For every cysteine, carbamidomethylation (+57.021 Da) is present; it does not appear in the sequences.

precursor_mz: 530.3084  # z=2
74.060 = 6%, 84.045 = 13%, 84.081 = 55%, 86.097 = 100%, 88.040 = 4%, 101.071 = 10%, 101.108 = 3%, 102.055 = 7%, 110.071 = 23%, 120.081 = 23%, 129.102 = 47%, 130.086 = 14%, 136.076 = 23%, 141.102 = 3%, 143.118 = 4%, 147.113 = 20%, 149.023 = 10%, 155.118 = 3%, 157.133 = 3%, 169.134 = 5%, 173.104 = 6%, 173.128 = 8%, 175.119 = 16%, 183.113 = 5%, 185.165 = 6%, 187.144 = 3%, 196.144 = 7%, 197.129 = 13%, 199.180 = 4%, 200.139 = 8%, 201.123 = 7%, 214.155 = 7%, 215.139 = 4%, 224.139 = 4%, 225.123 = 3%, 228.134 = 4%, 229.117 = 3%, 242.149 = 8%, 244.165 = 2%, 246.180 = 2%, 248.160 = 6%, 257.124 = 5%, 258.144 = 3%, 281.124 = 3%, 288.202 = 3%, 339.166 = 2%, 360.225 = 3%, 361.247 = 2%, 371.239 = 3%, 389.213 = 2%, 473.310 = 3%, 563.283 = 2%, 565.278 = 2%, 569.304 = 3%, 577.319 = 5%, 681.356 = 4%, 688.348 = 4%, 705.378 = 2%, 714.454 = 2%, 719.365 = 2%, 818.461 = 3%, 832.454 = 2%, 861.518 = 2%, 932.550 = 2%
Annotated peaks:
y1 +K	147.113
y2 +T	248.160
y3 +L	361.247
y5 +TD	577.319
y6 +Q	705.378
y7 +L	818.461
b2 +QL	242.149
y1-H2O	129.102
y1-NH3	130.086
y6-NH3	688.348
b2-H2O	224.139
b2-NH3	225.123
b6-H2O	681.356
a1	101.071
a2	214.155
immonium T	74.060
immonium Q-NH3	84.045
immonium K-NH3	84.081
immonium L/I	86.097
immonium D	88.040
immonium K	101.108
Proposed peptide: QLLQTDLTK (prob. 0.99)
Chemical formula: C46H82N12O16
Monoisotopic mass: 1058.5972 Da
Backbone bonds with an ion: 6 of 8
Protein: cAMP-dependent protein kinase (G4VLY7)
Taxon: Schistosoma mansoni
Likely co-fragmented peptide: KAFLQLNVK/2 at m/z 530.83, with b2 200.139, y2 246.180, y3 360.225, y4 473.310, y6 714.454, y7 861.518, y8 932.550

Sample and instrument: The sample under study is from Schistosoma mansoni. Conditions of this sample: material: male posterior third (back end); time: adult, 45 days after mouse infection; sex: male. Protein digestion was performed with trypsin.